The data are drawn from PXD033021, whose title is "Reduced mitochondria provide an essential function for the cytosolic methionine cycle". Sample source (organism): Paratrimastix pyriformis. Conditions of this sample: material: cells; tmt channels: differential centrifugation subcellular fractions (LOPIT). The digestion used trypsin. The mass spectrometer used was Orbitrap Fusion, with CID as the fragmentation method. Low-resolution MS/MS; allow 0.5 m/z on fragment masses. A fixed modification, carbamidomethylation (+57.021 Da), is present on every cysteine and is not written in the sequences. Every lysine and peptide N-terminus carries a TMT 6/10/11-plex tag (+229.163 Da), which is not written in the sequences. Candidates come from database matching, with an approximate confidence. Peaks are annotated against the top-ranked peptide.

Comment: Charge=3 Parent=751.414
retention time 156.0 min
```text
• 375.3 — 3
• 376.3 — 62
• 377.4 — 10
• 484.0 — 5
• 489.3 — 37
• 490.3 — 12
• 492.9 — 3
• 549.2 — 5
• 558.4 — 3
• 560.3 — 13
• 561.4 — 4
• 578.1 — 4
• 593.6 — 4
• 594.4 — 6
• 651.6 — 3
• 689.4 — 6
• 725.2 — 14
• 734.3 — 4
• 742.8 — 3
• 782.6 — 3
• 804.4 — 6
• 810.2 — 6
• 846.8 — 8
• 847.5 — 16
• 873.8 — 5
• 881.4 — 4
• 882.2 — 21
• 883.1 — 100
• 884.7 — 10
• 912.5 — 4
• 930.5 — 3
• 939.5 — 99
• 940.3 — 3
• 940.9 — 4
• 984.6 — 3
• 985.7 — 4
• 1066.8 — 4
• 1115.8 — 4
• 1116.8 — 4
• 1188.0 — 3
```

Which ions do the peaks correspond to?
y1+ +K 376.3 | y2+ +I 489.3 | y3+ +A 560.3 | y4+ +E 689.4 | y5+ +D 804.4 | b7+ 984.6 | b8++ +M 558.4 | b10++ +AD 651.6 | b11++ +F 725.2 | b12++ +D 782.6 | b13++ +E 846.8 | b14++ +A 882.2 | b15++ +I 939.5 | b8-H2O++ 549.2 | y1+ iso1 377.4 | y2+ iso1 490.3 | y3+ iso1 561.4

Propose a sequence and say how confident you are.
LLDQAITMADFDEAIK [high]

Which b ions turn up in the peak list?
b7, b8, b10, b11, b12, b13, b14 and b15.